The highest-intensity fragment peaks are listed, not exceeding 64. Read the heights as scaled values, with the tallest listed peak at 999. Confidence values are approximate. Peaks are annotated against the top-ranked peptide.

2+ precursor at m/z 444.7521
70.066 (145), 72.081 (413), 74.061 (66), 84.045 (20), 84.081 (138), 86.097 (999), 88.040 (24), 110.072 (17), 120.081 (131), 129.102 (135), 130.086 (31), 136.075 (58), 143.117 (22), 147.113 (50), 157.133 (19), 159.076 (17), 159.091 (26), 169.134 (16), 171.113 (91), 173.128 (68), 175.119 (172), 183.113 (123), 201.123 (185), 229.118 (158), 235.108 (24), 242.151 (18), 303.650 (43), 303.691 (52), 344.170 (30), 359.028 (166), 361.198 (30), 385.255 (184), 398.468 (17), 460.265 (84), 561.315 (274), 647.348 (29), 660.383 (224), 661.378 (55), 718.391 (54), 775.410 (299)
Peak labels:
72.081 immonium V
74.061 immonium T
86.097 immonium L/I
88.040 immonium D
159.091 immonium W
175.119 y1
201.123 a2
229.118 b2
344.170 y2-NH3
361.198 y2
460.265 y3
561.315 y4
660.383 y5
775.410 y6
Peptide: LDVTVWR
Chance of being right: 99%
Alternative assignments: none in contention
Theoretical neutral mass: 887.4865 Da | Error: +3.5 ppm | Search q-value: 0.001 | Precursor neutral mass: 887.490 Da | Residues the ladder does not order: none

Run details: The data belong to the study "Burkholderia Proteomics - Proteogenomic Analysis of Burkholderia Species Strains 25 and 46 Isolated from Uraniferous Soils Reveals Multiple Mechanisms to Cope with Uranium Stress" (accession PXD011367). The sample was obtained from Burkholderia sp. H5.7(2011). Recorded for this sample: strain: SRS-46; genome: SAMN08567954; material: cells; treatment: uranyl nitrate; dose: 1000 µM uranium; time: 1 day; medium: 4 M medium with 0.04% yeast extract. The proteins had been digested by trypsin. Analysis was carried out on Q Exactive.